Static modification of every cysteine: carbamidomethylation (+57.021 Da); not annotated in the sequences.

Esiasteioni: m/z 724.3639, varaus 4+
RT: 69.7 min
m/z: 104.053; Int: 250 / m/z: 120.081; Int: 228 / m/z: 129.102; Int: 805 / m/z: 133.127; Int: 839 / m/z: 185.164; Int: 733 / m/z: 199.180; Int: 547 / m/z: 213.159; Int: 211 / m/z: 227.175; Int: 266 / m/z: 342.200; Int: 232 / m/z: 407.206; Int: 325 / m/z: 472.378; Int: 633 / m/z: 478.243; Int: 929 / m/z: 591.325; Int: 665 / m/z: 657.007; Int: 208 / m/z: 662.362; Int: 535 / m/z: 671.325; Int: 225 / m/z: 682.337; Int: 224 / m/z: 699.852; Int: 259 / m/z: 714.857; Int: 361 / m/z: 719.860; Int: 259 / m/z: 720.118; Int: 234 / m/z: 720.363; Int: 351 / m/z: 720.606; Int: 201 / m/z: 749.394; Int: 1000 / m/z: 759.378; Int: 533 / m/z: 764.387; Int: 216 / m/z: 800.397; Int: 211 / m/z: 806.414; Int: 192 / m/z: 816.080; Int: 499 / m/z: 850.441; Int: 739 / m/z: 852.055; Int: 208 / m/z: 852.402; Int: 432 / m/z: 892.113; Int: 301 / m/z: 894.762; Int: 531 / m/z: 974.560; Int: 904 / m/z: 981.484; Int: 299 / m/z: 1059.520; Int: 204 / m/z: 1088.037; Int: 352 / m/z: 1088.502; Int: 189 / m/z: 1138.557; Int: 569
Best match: VLKEDKERWEDVKEEMTSALATMR, 90%
Modified residues: none
Formula: C123H204N34O42S2
Calculated mass: 2893.4314 Da
Share of listed intensity explained: 46%
Observed mass: 2893.426 Da
Residues whose order the peaks leave open: V1-L2, E4-D11, K13-E15, T22-R24
Matched peaks: 104.053 M immonium; 185.164 a2; 213.159 b2; 407.206 y3; 478.243 y4; 591.325 y5; 662.362 y6; 671.325 y22++++; 682.337 b16+++; 714.857 b11++; 719.860 parent-H2O++++; 749.394 y7; 764.387 b12++; 850.441 y8; 852.055 y21+++; 894.762 y22+++; 981.484 y9

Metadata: This one is from Homo sapiens. Sample details: extract: whole proteome; method: triplex SILAC (light/medium/heavy), basic reversed-phase fractionation, Q Exactive; silac mix: light lenalidomide 1 uM, medium lenalidomide 10 uM, heavy DMSO; fraction: 11. Digestion: trypsin. The peptide ions were fragmented by HCD.